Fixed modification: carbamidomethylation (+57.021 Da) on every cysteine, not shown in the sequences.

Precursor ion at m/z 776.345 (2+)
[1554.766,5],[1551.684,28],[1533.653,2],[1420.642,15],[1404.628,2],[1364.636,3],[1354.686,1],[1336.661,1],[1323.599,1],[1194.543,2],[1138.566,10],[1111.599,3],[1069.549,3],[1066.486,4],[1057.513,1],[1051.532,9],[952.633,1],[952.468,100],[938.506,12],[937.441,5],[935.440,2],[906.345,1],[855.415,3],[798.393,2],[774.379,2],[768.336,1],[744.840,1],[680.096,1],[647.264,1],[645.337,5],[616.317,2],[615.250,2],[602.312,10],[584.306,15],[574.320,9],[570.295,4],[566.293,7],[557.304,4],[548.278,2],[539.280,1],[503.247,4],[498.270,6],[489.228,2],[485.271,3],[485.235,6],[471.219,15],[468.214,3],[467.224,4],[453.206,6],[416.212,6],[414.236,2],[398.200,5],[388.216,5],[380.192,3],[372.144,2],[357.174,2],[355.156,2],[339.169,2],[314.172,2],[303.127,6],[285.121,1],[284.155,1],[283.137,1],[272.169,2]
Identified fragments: 272.169 y2, 498.270 y4, 645.337 y5, 774.379 y6, 937.441 y7, 1066.486 y8, 1194.543 y9, 1323.599 y10, 1420.642 y11, 615.250 b5, 1551.684 p
Best candidate: MPEQEYEFPEPR
ID confidence: highly likely
PTMs: none
Molecular formula: C69H98N16O23S
Calculated monoisotopic mass: 1550.6711 Da
Explained intensity: 19%
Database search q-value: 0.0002
Species: Homo sapiens
Neutral mass: 1550.675 Da

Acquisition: The material is from Homo sapiens. The proteins had been digested by trypsin. Analysis was carried out on timsTOF Pro. Charge deconvolution was applied to those fragments whose charge was readable.